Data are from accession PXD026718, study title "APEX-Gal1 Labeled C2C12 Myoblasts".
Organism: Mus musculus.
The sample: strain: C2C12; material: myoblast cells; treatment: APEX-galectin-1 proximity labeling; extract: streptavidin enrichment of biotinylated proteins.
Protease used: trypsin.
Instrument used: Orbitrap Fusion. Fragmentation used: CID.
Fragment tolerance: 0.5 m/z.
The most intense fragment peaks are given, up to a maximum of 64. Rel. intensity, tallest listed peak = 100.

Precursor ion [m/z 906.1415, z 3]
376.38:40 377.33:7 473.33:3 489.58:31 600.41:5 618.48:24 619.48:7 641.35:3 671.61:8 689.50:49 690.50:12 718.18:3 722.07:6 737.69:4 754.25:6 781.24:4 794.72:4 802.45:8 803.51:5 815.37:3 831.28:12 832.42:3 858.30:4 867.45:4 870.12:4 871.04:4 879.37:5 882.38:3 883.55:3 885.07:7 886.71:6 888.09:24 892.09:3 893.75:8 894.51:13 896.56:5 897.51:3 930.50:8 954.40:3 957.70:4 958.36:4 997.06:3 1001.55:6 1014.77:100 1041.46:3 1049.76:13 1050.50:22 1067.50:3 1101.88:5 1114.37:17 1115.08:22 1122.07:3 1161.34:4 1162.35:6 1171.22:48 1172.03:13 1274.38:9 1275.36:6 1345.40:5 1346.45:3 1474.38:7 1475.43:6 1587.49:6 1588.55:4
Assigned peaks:
m/z 376.38: y1
m/z 489.58: y2
m/z 618.48: y3
m/z 689.50: y4
m/z 802.45: y5
m/z 930.50: y6
m/z 1001.55: y7
m/z 722.07: y11²⁺
m/z 718.18: b7
m/z 831.28: b8
m/z 1161.34: b11
m/z 1274.38: b12
m/z 1345.40: b13
m/z 858.30: b16²⁺
m/z 893.75: b17²⁺
m/z 1014.77: b19²⁺
m/z 1050.50: b20²⁺
m/z 1114.37: b21²⁺
m/z 1171.22: b22²⁺
m/z 600.41: y3-H2O
m/z 377.33: y1 isotope
m/z 619.48: y3 isotope
m/z 690.50: y4 isotope
m/z 803.51: y5 isotope
m/z 832.42: b8 isotope
m/z 1275.36: b12 isotope
m/z 1346.45: b13 isotope
First choice: LEGDSTDLSDQIAELQAQIAELK(tmt) (0.99)
PTMs: a TMT 6/10/11-plex tag on K23
Share of listed intensity explained: 67%
Protein: Myosin-9 (Myh9, Q8VDD5)
Protein's organism: Mus musculus
Precursor neutral mass: 2715.403 Da
Residues the ladder does not order: L1-D7, S9-Q11, E14-Q16